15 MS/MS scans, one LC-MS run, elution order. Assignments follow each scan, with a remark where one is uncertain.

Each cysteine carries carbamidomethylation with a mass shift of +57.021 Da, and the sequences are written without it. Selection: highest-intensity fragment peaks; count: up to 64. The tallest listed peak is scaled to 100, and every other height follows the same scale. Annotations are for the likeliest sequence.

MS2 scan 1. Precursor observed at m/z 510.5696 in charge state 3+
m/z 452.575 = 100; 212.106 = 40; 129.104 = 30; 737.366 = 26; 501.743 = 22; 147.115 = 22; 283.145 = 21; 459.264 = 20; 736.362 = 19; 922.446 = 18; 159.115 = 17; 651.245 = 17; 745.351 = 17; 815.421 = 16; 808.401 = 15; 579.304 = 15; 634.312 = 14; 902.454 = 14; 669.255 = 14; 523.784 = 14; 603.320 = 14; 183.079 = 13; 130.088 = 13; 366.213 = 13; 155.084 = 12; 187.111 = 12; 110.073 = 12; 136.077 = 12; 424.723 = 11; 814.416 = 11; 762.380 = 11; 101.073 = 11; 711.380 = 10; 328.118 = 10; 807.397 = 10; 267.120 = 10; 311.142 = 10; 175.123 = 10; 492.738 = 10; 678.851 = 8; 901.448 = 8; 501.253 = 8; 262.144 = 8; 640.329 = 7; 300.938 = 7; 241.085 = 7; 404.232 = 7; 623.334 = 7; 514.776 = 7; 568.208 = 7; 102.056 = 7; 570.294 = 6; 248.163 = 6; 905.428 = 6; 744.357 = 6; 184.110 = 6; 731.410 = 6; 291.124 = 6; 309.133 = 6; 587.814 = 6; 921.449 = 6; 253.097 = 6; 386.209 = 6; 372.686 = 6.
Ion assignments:
m/z 101.073: imm. Q
m/z 102.056: imm. E
m/z 110.073: imm. H
m/z 129.104: y1-H2O
m/z 130.088: y1-NH3
m/z 147.115: y1
m/z 253.097: b2
m/z 262.144: y2
m/z 372.686: y7-H2O++
m/z 568.208: b5
m/z 634.312: y6
m/z 651.245: b6-H2O
m/z 669.255: b6
m/z 744.357: y7-H2O
m/z 745.351: y7-NH3
m/z 762.380: y7
Putative peptide: HDEGETVQGSDIDK - probable
Mods: none | Monoisotopic mass: 1528.6641 Da | Precursor neutral mass: 1528.687 Da

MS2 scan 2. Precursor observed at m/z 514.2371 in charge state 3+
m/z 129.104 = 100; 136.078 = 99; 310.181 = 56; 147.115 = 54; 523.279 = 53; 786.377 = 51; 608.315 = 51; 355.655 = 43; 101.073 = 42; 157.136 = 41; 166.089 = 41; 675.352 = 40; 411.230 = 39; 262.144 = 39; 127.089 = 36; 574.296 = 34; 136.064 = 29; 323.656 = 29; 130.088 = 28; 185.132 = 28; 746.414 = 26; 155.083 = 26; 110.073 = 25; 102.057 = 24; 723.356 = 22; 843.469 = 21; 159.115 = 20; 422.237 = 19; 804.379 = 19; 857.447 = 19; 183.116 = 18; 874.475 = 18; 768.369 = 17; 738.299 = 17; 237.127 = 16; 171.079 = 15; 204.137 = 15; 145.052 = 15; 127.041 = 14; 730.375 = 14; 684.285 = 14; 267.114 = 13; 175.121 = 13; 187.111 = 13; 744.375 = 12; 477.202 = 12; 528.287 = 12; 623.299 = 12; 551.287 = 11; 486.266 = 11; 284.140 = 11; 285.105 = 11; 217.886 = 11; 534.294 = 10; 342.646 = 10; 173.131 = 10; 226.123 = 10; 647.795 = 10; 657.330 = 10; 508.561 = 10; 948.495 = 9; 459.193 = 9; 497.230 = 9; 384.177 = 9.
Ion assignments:
m/z 102.057: imm. E
m/z 110.073: imm. H
m/z 129.104: y1-H2O
m/z 130.088: y1-NH3
m/z 136.078: imm. Y
m/z 147.115: y1
m/z 183.116: b2-CH4SO
m/z 310.181: y2
m/z 342.646: b6++
m/z 384.177: b3
m/z 411.230: y3
m/z 477.202: internal E(-h2o)TYT
m/z 508.561: prec-NH3+++
m/z 574.296: y4
m/z 647.795: y11++
m/z 657.330: y5-H2O
m/z 684.285: b6
m/z 738.299: b7-NH3
m/z 768.369: y6-H2O
m/z 786.377: y6
Putative peptide: VM(ox)HENGAE(-h2o)TYTYK - favoured; else VM(ox)HENGAET(-h2o)YTYK - outside chance
The doubt is over which residue is modified.
Precursor neutral mass: 1539.689 Da

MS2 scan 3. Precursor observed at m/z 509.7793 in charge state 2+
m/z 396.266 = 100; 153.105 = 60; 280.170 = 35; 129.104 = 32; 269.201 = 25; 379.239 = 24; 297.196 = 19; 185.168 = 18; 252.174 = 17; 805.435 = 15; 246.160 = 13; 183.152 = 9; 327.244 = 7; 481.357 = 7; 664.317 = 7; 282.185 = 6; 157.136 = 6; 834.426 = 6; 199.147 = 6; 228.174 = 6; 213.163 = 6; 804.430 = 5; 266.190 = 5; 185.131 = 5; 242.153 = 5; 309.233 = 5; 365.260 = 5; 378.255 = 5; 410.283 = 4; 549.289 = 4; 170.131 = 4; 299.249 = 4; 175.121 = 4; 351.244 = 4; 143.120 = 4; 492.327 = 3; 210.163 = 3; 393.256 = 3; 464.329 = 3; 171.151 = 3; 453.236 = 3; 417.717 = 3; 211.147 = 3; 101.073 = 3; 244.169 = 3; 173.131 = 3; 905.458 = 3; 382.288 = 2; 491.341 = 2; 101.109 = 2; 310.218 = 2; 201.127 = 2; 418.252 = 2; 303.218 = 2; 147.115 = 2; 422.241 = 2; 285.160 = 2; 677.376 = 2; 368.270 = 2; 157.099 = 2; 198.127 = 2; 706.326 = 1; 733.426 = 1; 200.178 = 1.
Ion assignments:
m/z 101.109: imm. K
m/z 129.104: y1-H2O
m/z 147.115: y1
m/z 157.136: a2
m/z 185.131: b2
m/z 242.153: b3
m/z 303.218: y2
m/z 417.717: y7++
m/z 453.236: y8++
m/z 549.289: y4
m/z 664.317: y5
m/z 834.426: y7
m/z 905.458: y8
Putative peptide: LAGIDMN(deam)RK - probable
Mods: deamidation on N7 | Monoisotopic mass: 1017.5277 Da | Precursor neutral mass: 1017.544 Da

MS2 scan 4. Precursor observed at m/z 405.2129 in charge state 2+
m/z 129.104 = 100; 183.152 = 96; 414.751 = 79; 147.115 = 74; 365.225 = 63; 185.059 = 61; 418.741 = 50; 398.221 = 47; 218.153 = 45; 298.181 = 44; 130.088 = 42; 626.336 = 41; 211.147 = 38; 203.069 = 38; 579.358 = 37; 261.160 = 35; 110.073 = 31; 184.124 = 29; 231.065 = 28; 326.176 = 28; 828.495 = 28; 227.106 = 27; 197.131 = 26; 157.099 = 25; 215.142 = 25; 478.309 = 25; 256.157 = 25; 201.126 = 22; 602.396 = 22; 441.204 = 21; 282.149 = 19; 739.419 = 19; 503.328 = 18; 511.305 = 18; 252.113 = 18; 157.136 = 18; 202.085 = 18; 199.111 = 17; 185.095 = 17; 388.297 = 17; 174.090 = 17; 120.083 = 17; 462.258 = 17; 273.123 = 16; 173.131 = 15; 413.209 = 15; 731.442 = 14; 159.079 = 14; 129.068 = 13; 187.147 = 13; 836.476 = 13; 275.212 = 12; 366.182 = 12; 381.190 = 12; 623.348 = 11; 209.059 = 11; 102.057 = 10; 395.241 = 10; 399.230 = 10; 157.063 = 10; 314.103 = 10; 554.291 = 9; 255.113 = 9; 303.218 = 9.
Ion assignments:
m/z 120.083: imm. F
m/z 129.104: y1-H2O
m/z 130.088: y1-NH3
m/z 147.115: y1
m/z 201.126: y2-NH3
m/z 203.069: a2
m/z 218.153: y2
m/z 231.065: b2
m/z 314.103: b3-H2O
m/z 365.225: y3
m/z 478.309: y4
m/z 579.358: y5
Putative peptide: DDTLFAK - secure
Mods: none | Monoisotopic mass: 808.3967 Da | Precursor neutral mass: 808.411 Da

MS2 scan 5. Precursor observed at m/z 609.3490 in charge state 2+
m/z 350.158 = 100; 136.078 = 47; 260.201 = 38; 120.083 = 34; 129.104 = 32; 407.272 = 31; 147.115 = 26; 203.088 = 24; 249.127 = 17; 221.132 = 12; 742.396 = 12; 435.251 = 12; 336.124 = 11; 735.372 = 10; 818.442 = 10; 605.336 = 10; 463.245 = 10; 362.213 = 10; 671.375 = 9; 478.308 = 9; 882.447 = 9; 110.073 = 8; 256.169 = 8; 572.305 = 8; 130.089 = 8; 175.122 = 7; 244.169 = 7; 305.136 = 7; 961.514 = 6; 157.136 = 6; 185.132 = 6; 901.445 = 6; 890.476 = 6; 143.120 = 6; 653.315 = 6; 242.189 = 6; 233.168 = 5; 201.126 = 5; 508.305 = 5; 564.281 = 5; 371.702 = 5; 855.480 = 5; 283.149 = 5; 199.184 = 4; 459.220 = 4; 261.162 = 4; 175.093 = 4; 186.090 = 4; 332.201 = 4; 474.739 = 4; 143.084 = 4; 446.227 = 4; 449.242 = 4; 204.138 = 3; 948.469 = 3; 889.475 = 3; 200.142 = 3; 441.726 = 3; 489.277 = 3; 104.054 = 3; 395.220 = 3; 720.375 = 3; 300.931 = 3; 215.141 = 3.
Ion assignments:
m/z 110.073: imm. H
m/z 120.083: imm. F
m/z 129.104: y1-H2O
m/z 130.089: y1-NH3
m/z 147.115: y1
m/z 204.138: y2
m/z 221.132: a2
m/z 249.127: b2
m/z 362.213: b3
m/z 371.702: y8++
m/z 435.251: b8++
m/z 449.242: y5
m/z 605.336: y7
m/z 742.396: y8
m/z 855.480: y9
Putative peptide: TFLLHGVTGSGK picked at isotope +1 - secure
Mods: none | Monoisotopic mass: 1215.6612 Da | Precursor neutral mass: 1216.683 Da (M+1 peak)

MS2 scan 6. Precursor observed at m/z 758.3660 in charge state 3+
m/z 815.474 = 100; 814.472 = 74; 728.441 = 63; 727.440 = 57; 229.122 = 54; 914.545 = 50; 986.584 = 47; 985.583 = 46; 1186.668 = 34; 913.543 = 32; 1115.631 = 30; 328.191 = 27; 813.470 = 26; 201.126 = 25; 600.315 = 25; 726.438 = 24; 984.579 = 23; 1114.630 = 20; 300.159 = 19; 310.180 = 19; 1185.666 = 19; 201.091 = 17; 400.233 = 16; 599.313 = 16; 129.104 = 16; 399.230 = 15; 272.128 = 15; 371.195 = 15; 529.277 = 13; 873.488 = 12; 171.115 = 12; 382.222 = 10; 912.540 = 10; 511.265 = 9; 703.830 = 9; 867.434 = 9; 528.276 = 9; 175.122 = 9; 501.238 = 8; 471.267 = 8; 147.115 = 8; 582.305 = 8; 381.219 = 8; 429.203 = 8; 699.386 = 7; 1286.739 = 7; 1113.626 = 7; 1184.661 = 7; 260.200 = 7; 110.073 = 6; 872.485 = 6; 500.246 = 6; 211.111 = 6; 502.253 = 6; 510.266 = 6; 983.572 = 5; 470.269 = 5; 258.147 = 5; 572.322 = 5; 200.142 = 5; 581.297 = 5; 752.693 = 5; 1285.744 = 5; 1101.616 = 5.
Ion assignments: -
Putative peptide: no peptide assigned
Precursor neutral mass: 2272.076 Da

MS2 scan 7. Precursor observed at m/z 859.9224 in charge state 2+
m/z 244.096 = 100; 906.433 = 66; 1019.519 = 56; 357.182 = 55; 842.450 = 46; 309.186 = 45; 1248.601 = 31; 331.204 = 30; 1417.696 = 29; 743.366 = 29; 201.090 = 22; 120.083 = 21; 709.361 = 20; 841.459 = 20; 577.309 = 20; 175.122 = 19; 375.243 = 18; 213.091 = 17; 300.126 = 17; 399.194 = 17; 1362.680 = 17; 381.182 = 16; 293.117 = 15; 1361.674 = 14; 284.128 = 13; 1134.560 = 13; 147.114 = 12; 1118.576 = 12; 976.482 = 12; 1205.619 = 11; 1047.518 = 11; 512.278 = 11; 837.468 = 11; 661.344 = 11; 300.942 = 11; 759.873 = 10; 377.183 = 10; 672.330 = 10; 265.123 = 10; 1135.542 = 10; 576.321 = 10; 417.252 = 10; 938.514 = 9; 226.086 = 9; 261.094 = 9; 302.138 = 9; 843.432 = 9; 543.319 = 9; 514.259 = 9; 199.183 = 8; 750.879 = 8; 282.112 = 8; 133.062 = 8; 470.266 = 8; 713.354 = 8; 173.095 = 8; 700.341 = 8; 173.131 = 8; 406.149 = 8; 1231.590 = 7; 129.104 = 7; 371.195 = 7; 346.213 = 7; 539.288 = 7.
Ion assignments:
m/z 129.104: y1-H2O
m/z 147.114: y1
m/z 173.095: a2
m/z 201.090: b2
m/z 244.096: internal ADG
m/z 284.128: b3-H2O
m/z 302.138: b3
m/z 371.195: a4
m/z 381.182: b4-H2O
m/z 399.194: b4
m/z 512.278: internal PDSVI
m/z 539.288: y5-H2O
m/z 672.330: y6
m/z 700.341: y13-H2O++
m/z 709.361: y13++
m/z 743.366: y7
m/z 750.879: y14-H2O++
m/z 759.873: y14++
m/z 906.433: y8
m/z 976.482: b9
m/z 1019.519: y9
m/z 1047.518: b10
m/z 1118.576: y10
m/z 1205.619: y11
m/z 1417.696: y13
Putative peptide: EATPDSVIYADGE(-h2o)ELK - outside chance; else EATPDSVIYADGEE(-h2o)LK - outside chance; else EATPDSVIYAD(-h2o)GEELK - outside chance
The doubt is over which residue is modified.
Precursor neutral mass: 1717.830 Da

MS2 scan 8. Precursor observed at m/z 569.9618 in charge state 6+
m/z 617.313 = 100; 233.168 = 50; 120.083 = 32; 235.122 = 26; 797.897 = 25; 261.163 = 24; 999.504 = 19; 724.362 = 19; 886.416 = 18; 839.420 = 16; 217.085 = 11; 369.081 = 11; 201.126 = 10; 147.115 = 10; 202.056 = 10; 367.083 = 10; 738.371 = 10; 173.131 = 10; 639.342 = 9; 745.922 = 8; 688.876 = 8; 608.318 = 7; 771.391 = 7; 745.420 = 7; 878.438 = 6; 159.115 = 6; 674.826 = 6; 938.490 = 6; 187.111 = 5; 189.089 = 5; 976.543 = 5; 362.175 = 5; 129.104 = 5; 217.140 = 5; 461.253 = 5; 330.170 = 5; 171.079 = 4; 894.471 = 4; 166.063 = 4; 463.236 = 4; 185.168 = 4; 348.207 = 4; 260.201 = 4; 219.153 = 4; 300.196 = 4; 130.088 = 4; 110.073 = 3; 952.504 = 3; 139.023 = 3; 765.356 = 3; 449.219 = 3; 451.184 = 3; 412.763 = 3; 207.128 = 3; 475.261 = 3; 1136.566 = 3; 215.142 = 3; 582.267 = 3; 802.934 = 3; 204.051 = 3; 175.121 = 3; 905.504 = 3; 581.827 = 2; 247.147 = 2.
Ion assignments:
m/z 110.073: imm. H
m/z 120.083: imm. F
m/z 175.121: y1
m/z 207.128: internal PH-CO
m/z 215.142: b2
m/z 219.153: internal FV-CO
m/z 233.168: internal IF-CO
m/z 235.122: internal PH
m/z 247.147: internal FV
m/z 261.163: internal IF
m/z 348.207: internal PHI
m/z 362.175: internal FVD
m/z 449.219: internal VDPH
m/z 461.253: y4
m/z 463.236: internal DPHI
m/z 475.261: internal IFVD
m/z 608.318: y5
m/z 617.313: y10++
m/z 674.826: y11++
m/z 724.362: y12++
m/z 771.391: y6
m/z 797.897: y13++
m/z 886.416: y7
m/z 999.504: y8
m/z 1136.566: y9
Putative peptide: TLGLNFALNSM(ox)MQNRIFVDPHIDYFTANR - uncertain; else TLGLNFALNSMM(ox)QNRIFVDPHIDYFTANR - uncertain
The doubt is over which residue is modified.
Precursor neutral mass: 3413.727 Da

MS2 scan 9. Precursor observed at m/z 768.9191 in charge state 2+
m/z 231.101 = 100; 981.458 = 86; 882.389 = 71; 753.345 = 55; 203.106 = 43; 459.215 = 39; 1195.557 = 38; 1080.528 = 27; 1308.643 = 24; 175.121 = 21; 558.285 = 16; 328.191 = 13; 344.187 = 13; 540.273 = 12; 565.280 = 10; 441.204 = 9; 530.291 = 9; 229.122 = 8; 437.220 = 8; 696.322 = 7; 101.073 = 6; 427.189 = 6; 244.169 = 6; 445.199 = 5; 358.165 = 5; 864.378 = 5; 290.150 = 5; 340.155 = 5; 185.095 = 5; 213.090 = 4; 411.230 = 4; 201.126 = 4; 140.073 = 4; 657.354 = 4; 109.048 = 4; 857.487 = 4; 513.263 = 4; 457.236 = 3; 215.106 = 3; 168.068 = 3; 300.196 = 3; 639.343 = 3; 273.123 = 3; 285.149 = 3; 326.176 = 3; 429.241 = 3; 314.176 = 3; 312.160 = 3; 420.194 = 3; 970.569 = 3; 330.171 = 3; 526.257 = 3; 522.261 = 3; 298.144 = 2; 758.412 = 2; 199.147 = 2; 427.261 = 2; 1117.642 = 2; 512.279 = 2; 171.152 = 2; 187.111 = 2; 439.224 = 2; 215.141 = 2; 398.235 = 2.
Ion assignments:
m/z 101.073: imm. Q
m/z 244.169: y2
m/z 273.123: b3
m/z 420.194: b4
m/z 429.241: y8++
m/z 758.412: y7
m/z 857.487: y8
m/z 970.569: y9
m/z 1117.642: y10
Putative peptide: GSQFFIVQASEVPK - outside chance
Precursor neutral mass: 1535.824 Da

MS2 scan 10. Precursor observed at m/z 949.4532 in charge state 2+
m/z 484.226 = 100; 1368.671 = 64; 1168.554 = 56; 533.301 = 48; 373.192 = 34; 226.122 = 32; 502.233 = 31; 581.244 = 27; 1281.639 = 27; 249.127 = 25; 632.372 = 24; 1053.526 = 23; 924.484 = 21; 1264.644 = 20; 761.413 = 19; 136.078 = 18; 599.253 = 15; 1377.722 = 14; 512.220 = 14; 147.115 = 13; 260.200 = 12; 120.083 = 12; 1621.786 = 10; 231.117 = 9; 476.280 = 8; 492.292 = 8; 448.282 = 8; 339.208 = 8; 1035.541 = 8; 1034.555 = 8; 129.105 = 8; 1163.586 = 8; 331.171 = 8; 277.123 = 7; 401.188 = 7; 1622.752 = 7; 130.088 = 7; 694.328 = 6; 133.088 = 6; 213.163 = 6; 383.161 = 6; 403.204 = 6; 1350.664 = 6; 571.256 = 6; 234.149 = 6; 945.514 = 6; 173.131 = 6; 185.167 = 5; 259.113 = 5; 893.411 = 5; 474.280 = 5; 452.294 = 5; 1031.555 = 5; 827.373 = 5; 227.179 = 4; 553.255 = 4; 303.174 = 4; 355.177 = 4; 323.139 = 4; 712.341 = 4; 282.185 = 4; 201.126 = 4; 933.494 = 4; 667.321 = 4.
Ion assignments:
m/z 120.083: imm. F
m/z 129.105: y1-H2O
m/z 130.088: y1-NH3
m/z 136.078: imm. Y
m/z 147.115: y1
m/z 173.131: internal SL-CO
m/z 201.126: internal SL
m/z 249.127: a2
m/z 259.113: b2-H2O
m/z 260.200: y2
m/z 277.123: b2
m/z 401.188: internal FD(-h2o)GV
m/z 476.280: y4
m/z 512.220: b5-H2O
m/z 533.301: y5
m/z 599.253: b6-H2O
m/z 632.372: y6
m/z 712.341: b7-H2O
m/z 761.413: y7
m/z 827.373: b8-H2O
m/z 924.484: y8
m/z 1053.526: y9
m/z 1168.554: y10
m/z 1281.639: y11
m/z 1350.664: y12-H2O
m/z 1368.671: y12
m/z 1621.786: y15
Putative peptide: EFD(-h2o)GVSLDEYEVGSEIK - probable
Mods: dehydration on D3 | Monoisotopic mass: 1896.8629 Da | Precursor neutral mass: 1896.892 Da

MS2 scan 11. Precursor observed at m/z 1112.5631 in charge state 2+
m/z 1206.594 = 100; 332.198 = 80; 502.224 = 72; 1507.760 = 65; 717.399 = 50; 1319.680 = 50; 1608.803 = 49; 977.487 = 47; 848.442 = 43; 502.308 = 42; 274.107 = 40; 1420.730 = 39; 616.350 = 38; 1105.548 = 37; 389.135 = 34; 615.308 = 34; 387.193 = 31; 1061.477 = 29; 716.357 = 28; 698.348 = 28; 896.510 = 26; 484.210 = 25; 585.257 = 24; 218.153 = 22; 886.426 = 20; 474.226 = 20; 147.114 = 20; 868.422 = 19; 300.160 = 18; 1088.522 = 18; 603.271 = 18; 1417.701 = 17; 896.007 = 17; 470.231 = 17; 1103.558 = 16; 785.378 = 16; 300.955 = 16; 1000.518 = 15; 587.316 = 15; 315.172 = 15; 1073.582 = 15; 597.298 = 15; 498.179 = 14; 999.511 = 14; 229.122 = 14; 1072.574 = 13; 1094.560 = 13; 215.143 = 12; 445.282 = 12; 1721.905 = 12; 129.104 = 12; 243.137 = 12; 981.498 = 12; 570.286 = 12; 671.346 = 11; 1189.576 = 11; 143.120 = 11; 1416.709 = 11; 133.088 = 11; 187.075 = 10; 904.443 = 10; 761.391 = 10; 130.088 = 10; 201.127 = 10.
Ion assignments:
m/z 129.104: y1-H2O
m/z 130.088: y1-NH3
m/z 147.114: y1
m/z 187.075: internal GE
m/z 201.127: a2
m/z 215.143: internal LT
m/z 218.153: y2
m/z 229.122: b2
m/z 243.137: internal EL
m/z 274.107: internal SGE
m/z 300.160: internal GEL
m/z 315.172: y3-NH3
m/z 332.198: y3
m/z 387.193: internal SGEL
m/z 389.135: internal DSGE
m/z 445.282: y4
m/z 474.226: a5
m/z 484.210: b5-H2O
m/z 502.224: b5
m/z 502.308: y5
m/z 587.316: a6
m/z 597.298: b6-H2O
m/z 615.308: b6
m/z 616.350: y6
m/z 698.348: b7-H2O
m/z 716.357: b7
m/z 717.399: y7
m/z 785.378: b8-H2O
m/z 848.442: y8
m/z 886.426: b9-H2O
m/z 904.443: b9
m/z 977.487: y9
m/z 999.511: b10-H2O
m/z 1000.518: b10-H2O isotope
m/z 1088.522: y10-NH3
m/z 1105.548: y10
m/z 1189.576: y11-NH3
m/z 1206.594: y11
m/z 1319.680: y12
m/z 1420.730: y13
m/z 1507.760: y14
m/z 1608.803: y15
m/z 1721.905: y16
Putative peptide: LDSGELTSTLTQEMTNGINAK picked at isotope +1 - secure
Mods: none | Monoisotopic mass: 2222.0736 Da | Precursor neutral mass: 2223.112 Da (M+1 peak)

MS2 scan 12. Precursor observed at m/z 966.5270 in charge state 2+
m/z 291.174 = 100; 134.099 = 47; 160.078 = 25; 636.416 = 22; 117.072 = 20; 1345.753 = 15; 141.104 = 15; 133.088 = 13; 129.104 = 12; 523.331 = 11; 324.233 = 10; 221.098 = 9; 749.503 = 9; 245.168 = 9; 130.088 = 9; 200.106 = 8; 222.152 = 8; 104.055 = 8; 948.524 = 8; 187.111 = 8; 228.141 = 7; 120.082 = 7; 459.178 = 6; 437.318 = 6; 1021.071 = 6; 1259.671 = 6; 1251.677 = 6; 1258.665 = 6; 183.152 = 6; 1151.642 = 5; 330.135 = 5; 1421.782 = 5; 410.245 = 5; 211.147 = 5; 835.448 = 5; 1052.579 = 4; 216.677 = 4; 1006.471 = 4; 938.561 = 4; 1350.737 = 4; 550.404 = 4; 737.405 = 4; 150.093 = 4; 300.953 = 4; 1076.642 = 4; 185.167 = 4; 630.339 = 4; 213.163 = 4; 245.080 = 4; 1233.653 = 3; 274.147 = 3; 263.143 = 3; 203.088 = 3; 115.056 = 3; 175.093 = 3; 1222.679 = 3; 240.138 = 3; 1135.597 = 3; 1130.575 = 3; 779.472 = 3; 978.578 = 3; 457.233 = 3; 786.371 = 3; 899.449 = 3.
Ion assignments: -
Putative peptide: unknown
Precursor neutral mass: 1931.039 Da

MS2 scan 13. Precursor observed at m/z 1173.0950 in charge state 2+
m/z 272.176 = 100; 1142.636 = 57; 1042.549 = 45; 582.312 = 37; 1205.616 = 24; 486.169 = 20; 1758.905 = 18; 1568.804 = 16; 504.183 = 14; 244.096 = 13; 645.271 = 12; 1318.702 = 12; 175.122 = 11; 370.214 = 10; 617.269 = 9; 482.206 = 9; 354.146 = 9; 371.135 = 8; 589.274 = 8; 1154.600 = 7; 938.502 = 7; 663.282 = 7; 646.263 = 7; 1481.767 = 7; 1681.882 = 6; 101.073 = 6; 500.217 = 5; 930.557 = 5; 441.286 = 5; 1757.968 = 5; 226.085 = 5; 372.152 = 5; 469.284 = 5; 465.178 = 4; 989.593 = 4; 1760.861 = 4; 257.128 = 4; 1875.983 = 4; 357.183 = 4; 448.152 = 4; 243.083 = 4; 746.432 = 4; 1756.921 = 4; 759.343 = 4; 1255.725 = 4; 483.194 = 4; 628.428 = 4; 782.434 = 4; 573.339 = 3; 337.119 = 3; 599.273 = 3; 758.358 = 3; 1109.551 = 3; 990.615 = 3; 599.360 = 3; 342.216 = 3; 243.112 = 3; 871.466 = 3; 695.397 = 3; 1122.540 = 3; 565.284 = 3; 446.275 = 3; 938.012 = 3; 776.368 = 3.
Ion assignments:
m/z 101.073: imm. Q
m/z 175.122: y1
m/z 226.085: b2-H2O
m/z 244.096: b2
m/z 354.146: b3-H2O
m/z 372.152: b3
m/z 482.206: b4-H2O
m/z 483.194: b4-NH3
m/z 500.217: b4
m/z 565.284: y4-NH3
m/z 582.312: y4
m/z 645.271: b5-H2O
m/z 663.282: b5
m/z 695.397: y5
m/z 758.358: b6-H2O
m/z 759.343: b6-NH3
m/z 776.368: b6
m/z 782.434: y6
m/z 1042.549: y8
m/z 1205.616: y9
m/z 1318.702: y10
m/z 1481.767: y11
m/z 1568.804: y12
m/z 1681.882: y13
Putative peptide: ENQQYISYLYPYSIPFYR picked at isotope +1 - probable
Mods: none | Monoisotopic mass: 2343.1212 Da | Precursor neutral mass: 2344.175 Da (M+1 peak)

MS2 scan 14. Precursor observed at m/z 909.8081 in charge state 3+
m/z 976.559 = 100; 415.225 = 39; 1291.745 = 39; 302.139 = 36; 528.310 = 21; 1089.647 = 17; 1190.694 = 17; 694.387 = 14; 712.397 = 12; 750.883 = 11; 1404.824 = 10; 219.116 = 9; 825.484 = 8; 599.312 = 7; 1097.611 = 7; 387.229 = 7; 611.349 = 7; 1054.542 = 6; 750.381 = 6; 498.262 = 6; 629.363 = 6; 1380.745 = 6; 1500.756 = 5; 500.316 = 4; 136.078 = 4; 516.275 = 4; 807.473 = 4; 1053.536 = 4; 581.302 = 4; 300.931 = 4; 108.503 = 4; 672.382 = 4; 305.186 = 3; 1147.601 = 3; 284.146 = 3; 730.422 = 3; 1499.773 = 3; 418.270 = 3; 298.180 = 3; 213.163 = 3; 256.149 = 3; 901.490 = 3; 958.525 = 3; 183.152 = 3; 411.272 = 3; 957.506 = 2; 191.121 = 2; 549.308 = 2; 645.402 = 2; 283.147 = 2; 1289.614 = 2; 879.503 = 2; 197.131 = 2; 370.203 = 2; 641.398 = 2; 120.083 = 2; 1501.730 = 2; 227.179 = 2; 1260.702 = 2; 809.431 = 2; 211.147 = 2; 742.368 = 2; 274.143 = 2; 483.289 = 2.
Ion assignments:
m/z 136.078: imm. Y
m/z 549.308: y9++
m/z 901.490: y7
m/z 1097.611: y9
m/z 1380.745: y11
Putative peptide: AIQGNMDPAYLTAPWPVLEQELNR picked at isotope +1 - uncertain
Precursor neutral mass: 2726.402 Da (M+1 peak)

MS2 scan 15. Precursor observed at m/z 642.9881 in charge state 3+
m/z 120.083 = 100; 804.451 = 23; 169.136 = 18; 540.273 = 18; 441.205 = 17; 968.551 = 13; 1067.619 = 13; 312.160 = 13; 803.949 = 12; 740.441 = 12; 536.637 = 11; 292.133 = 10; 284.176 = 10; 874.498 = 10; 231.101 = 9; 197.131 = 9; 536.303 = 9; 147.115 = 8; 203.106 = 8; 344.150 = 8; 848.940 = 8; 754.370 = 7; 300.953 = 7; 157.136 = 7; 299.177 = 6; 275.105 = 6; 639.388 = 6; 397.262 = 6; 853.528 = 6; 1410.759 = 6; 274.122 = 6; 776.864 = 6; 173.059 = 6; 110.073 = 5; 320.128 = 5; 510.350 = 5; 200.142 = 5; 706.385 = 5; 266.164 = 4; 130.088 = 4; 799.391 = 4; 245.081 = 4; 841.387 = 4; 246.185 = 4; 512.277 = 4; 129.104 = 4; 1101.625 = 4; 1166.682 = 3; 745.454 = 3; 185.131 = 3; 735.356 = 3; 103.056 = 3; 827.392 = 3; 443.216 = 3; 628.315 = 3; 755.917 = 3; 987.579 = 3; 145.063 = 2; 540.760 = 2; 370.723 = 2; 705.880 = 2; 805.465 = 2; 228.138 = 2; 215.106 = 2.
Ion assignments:
m/z 129.104: y1-H2O
m/z 130.088: y1-NH3
m/z 147.115: y1
m/z 203.106: a2
m/z 231.101: b2
m/z 246.185: y2
m/z 312.160: b3-H2O
m/z 540.273: b5-NH3
m/z 735.356: y7
m/z 799.391: y14++
m/z 848.940: y15++
Putative peptide: TEVLNILEELTGSDEVK, carrying a calcium ion in place of two protons (+37.947 Da) at an undetermined site - uncertain
Precursor neutral mass: 1925.942 Da

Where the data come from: Sample conditions: material: bacterial cells; medium: meat simulation medium; time: exponential growth phase. Digestion was done with trypsin. Fragment spectra were generated by HCD and measured on Q Exactive HF-X.